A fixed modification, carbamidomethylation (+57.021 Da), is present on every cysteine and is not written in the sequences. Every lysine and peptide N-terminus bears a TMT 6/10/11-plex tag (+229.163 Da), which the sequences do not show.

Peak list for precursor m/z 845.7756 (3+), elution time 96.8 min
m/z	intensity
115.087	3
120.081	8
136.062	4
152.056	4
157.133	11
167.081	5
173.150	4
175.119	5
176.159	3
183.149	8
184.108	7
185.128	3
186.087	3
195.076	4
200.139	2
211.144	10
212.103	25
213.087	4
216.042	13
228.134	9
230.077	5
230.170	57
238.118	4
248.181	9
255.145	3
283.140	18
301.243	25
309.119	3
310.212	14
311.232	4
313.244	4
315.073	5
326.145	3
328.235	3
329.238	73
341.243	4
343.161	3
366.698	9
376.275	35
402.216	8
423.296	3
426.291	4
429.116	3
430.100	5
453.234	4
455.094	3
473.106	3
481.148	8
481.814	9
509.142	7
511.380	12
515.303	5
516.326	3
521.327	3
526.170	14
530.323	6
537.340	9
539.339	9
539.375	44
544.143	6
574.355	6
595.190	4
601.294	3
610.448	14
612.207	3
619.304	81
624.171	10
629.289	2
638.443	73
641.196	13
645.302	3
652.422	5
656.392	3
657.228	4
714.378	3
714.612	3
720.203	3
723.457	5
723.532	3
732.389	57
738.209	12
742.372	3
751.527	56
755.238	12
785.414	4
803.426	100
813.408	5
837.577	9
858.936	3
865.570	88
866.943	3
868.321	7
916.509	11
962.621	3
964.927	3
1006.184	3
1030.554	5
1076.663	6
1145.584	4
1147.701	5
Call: VPIVINPNAY(+79.97)DNLAIY(+79.97)K [99%]
PTMs: phosphorylation on Y10 and phosphorylation on Y16 | Calculated monoisotopic mass: 2534.2993 Da | Mass error: +2.2 ppm | Taxon: Homo sapiens
Identified fragments: 376.275 y1+, 619.304 y2+, 732.389 y3+, 366.698 y3++, 803.426 y4+, 402.216 y4++, 916.509 y5+, 1030.554 y6+, 1145.584 y7+, 329.238 b1+, 426.291 b2+, 539.375 b3+, 638.443 b4+, 751.527 b5+, 865.570 b6+, 962.621 b7+, 1076.663 b8+, 1147.701 b9+, 601.294 y2-H2O+, 714.378 y3-H2O+, 785.414 y4-H2O+, 301.243 a1+, 511.380 a3+, 610.448 a4+, 723.532 a5+, 837.577 a6+, 157.133 int(LA-CO), 183.149 int(PI-CO), 184.108 int(NP-CO), 185.128 int(LA), 186.087 int(NA), 200.139 int(IN-CO), 211.144 int(PI), 212.103 int(NP), 228.134 int(IN), 230.077 int(DN), 283.140 int(PNA), 310.212 int(PIV), 315.073 int(AY(+79.97)), 326.145 int(NPN), 343.161 int(DNL), 423.296 int(PIVI), 429.116 int(NAY(+79.97)), 430.100 int(AY(+79.97)D), 473.106 int(Y(+79.97)DN), 526.170 int(PNAY(+79.97)), 537.340 int(PIVIN), 544.143 int(NAY(+79.97)D), 641.196 int(PNAY(+79.97)D), 755.238 int(PNAY(+79.97)DN), 216.042 imm. Y(ph), 230.170 intact tag

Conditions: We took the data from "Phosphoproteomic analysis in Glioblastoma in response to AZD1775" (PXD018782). Taxonomy: Homo sapiens. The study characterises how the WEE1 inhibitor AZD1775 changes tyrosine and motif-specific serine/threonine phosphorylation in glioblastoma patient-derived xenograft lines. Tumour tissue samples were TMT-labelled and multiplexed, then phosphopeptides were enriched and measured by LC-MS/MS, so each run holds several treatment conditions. Conditions of this sample: strain: patient-derived xenograft line GBM84; material: glioblastoma xenograft tumour tissue; health: glioblastoma; method: TMT10plex labelling. Digest: trypsin. How were the ions fragmented? By HCD.